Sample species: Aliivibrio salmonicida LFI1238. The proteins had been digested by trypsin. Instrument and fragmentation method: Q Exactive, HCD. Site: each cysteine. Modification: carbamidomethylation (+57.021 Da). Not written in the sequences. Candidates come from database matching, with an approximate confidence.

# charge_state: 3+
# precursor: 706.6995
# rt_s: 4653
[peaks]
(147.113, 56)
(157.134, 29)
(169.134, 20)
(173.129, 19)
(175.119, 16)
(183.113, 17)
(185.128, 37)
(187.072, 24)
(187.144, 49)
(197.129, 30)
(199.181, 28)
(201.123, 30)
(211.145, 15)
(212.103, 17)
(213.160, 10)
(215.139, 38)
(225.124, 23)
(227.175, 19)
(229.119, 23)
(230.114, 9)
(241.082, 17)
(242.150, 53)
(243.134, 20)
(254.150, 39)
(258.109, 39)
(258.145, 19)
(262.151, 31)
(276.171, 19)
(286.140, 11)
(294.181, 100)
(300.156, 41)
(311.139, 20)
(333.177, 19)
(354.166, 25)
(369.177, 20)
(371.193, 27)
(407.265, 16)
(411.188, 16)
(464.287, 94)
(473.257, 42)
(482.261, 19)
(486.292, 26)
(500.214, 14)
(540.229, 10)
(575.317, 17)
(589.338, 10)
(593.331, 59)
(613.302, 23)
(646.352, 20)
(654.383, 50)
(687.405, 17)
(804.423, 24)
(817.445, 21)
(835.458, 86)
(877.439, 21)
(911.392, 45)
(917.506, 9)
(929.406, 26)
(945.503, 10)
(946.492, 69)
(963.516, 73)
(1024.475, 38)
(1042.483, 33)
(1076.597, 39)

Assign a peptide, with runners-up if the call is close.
{"LDGPVMGN(+0.98)GSIIQELEGLFK": "very likely, 95%"}

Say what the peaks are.
y1 (147.113), internal PV-CO (169.134), internal EG (187.072), internal PV (197.129), internal II-CO (199.181), a2 (201.123), internal EL-CO (215.139), internal EL-H2O (225.124), internal II (227.175), b2 (229.119), internal QE-CO (230.114), internal IQ (242.150), internal EL (243.134), internal GPV (254.150), internal QE (258.109), a3 (258.145), y2-H2O (276.171), b3 (286.140), y2 (294.181), internal LEG (300.156), internal DGPV (369.177), internal IQE (371.193), y3 (407.265), y4 (464.287), y8-H2O(2+) (473.257), b5 (482.261), internal PVMGN(+0.98) (500.214), y5-H2O (575.317), y5 (593.331), b6 (613.302), y7-H2O (817.445), y7 (835.458), b10-H2O (911.392), b10 (929.406), y8-NH3 (946.492), y8 (963.516), b11-H2O (1024.475), b11 (1042.483), y9 (1076.597)